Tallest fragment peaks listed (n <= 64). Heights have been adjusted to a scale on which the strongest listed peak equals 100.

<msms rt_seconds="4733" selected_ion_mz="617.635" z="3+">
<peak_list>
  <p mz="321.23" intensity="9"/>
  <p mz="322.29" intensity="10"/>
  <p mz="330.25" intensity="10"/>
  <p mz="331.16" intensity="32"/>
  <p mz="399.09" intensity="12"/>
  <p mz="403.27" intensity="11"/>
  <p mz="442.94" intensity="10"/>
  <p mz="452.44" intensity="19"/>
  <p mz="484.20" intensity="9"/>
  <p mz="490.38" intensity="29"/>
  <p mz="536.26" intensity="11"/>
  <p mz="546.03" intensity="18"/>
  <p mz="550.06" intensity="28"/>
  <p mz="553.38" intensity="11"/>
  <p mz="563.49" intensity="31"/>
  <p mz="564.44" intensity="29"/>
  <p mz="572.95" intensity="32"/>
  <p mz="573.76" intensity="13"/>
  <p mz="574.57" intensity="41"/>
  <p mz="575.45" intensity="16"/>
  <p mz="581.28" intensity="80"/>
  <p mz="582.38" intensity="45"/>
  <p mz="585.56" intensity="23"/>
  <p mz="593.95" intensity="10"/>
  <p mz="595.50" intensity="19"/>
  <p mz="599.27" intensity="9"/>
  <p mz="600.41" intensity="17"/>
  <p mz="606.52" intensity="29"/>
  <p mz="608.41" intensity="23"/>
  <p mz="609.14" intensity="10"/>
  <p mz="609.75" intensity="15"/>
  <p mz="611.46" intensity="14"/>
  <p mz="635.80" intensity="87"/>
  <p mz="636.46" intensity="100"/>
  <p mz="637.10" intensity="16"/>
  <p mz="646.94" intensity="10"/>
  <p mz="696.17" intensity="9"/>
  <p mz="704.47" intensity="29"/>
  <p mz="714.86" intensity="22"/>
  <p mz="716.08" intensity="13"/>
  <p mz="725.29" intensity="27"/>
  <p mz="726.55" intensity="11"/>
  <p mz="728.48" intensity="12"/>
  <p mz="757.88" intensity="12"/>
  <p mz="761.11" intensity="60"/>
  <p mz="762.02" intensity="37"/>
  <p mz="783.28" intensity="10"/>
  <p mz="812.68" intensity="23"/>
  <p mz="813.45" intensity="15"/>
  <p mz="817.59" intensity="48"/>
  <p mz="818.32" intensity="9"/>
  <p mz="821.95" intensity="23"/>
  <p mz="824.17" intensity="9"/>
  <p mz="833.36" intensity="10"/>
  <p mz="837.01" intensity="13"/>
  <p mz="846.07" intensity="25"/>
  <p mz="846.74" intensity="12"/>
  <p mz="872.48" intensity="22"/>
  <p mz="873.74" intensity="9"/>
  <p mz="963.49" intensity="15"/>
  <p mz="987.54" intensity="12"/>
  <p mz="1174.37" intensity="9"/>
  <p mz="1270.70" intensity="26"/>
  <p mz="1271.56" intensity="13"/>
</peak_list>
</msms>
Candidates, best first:
#1 C[+57.0215]GILHPGEDFLC[+57.0215]LEGK[+6.0201], 90%
#2 C[+57.0215]GIIHPGEDFLC[+57.0215]LEGK[+6.0201], 5%
Chemical formula: C74[13C]6H125N21O25S2
Theoretical neutral mass: 1849.8798 Da
Neutral mass: 1849.883 Da
Explained peaks (best match): [(321.23, "y3-H2O"), (331.16, "b3"), (490.38, "b9++"), (563.49, "b10++"), (581.28, "b5"), (635.80, "y11++"), (704.47, "y12++"), (725.29, "y6"), (761.11, "y13++"), (817.59, "y14++"), (846.07, "y15++"), (872.48, "y7"), (987.54, "y8"), (1270.70, "y11"), (1271.56, "y11 13C")]

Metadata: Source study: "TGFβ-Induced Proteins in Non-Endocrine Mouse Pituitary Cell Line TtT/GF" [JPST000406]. The origin of the sample is Mus musculus. Proteins were cut into peptides with trypsin. Measurements were performed with LTQ Orbitrap as the instrument. Fragment m/z values are accurate only to about 0.5.